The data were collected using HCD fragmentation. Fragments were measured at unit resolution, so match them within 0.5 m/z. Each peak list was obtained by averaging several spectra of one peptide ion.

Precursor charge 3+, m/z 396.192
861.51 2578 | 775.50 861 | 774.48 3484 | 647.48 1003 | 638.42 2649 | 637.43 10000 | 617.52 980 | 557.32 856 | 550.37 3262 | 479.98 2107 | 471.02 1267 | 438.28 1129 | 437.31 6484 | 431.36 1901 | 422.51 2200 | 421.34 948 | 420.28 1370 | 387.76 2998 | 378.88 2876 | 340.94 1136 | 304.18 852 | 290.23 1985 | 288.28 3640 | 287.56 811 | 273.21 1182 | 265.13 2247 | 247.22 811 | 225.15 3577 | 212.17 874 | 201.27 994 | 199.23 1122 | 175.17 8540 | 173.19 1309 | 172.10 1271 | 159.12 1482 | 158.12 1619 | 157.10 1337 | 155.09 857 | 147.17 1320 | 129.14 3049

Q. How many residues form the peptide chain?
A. The peptide has 11 residues.

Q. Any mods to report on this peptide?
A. None.

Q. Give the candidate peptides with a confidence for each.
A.
1. GGNPSHSIFDR: very strong

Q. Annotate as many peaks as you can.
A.
y5+	637.43
y1+	175.17
y3+	437.31
y7+++	288.28
y6+	774.48
y4+	550.37
y6++	387.76
y6-H2O++	378.88
y5+ isotope	638.42
y7+	861.51
y8++	479.98
y2+	290.23
y7++	431.36
y3-NH3+	420.28
y2-NH3+	273.21
y3+ isotope	438.28
a3+	201.27
b3-NH3+	212.17
y6+ isotope	775.50

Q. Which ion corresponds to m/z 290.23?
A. Ion: y2+. m/z: 290.23. Corresponds to the last 2 residues (DR), charge 1+.